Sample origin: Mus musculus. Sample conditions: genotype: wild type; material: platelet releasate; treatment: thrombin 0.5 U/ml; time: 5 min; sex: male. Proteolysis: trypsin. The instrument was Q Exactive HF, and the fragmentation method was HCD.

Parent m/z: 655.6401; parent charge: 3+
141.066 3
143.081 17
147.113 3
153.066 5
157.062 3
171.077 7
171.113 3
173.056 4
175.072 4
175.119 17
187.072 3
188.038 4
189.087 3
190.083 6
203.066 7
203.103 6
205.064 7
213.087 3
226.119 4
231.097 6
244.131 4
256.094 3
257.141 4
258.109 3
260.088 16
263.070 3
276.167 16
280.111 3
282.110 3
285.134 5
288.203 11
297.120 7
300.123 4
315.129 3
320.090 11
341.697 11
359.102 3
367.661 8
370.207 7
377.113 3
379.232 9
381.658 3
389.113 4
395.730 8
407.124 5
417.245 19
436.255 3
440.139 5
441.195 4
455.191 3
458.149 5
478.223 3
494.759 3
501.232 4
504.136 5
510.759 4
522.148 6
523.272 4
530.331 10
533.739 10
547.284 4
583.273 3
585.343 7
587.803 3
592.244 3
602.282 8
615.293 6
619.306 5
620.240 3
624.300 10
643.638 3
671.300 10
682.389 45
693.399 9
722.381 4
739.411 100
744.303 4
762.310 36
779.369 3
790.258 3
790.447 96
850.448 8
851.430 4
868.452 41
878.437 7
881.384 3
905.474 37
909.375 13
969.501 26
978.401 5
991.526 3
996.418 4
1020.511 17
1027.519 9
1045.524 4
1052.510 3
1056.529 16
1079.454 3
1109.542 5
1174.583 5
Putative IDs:
1. AADKDTC(cam)FSTEGPN(-nh3)LVTR (leaning, 70%)
Precursor neutral mass: 1963.898 Da
Fragment assignments: b2 at 143.081 | internal ST-H2O at 171.077 | y1 at 175.119 | internal AD at 187.072 | internal ST at 189.087 | internal TE-CO at 203.103 | internal TE-H2O at 213.087 | internal TE at 231.097 | internal DK at 244.131 | b3 at 258.109 | y2 at 276.167 | y6(2+) at 341.697 | internal DTC(cam)-H2O at 359.102 | y7(2+) at 370.207 | internal DTC(cam) at 377.113 | b7(2+) at 381.658 | b8(2+) at 455.191 | b5 at 501.232 | y5 at 585.343 | b6 at 602.282 | y6 at 682.389 | y7-NH3 at 722.381 | y7 at 739.411 | b7-H2O at 744.303 | b7 at 762.310 | y8-H2O at 850.448 | y8-NH3 at 851.430 | y8 at 868.452 | a8 at 881.384 | b8 at 909.375 | y9 at 969.501 | b9-H2O at 978.401 | b9 at 996.418 | y10 at 1056.529 | b10-H2O at 1079.454